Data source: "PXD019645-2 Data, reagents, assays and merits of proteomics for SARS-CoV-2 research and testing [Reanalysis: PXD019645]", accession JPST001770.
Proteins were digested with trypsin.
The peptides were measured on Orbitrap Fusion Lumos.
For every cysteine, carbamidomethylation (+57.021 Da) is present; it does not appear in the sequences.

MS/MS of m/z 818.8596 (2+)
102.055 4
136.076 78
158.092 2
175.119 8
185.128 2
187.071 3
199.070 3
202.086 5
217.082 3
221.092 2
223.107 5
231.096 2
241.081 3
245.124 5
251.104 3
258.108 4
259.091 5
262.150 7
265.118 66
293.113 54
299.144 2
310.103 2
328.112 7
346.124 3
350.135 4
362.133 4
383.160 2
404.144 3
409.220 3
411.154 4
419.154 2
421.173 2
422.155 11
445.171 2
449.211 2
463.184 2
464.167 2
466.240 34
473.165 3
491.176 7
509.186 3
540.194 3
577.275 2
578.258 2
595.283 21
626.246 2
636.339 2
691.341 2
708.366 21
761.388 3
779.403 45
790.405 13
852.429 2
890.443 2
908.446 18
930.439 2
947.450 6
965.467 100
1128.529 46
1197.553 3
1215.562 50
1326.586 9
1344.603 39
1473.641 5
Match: YEESYGEALEGFSR
Confidence: 99%
Alternative assignments: none in contention
Molecular formula: C72H101N17O27; Calculated monoisotopic mass: 1635.7053 Da; Precursor mass error: -0.4 ppm; Intensity explained: 93%; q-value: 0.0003
Interpreted peaks:
* 175.119 = y1
* 262.150 = y2
* 409.220 = y3
* 466.240 = y4
* 595.283 = y5
* 708.366 = y6
* 779.403 = y7
* 908.446 = y8
* 965.467 = y9
* 1128.529 = y10
* 1215.562 = y11
* 1344.603 = y12
* 1473.641 = y13
* 293.113 = b2
* 422.155 = b3
* 509.186 = b4
* 158.092 = y1-NH3
* 245.124 = y2-NH3
* 449.211 = y4-NH3
* 577.275 = y5-H2O
* 578.258 = y5-NH3
* 691.341 = y6-NH3
* 761.388 = y7-H2O
* 947.450 = y9-H2O
* 1197.553 = y11-H2O
* 1326.586 = y12-H2O
* 404.144 = b3-H2O
* 491.176 = b4-H2O
* 265.118 = a2
* 185.128 = internal-AL
* 187.071 = internal-GE
* 199.070 = internal-ES-H2O
* 217.082 = internal-ES
* 221.092 = internal-YG
* 223.107 = internal-SY-CO
* 231.096 = internal-EE-CO
* 241.081 = internal-EE-H2O
* 251.104 = internal-SY
* 258.108 = internal-GEA
* 259.091 = internal-EE
* 328.112 = internal-EES-H2O
* 346.124 = internal-EES
* 350.135 = internal-YGE
* 421.173 = internal-YGEA
* 102.055 = E immonium
* 136.076 = Y immonium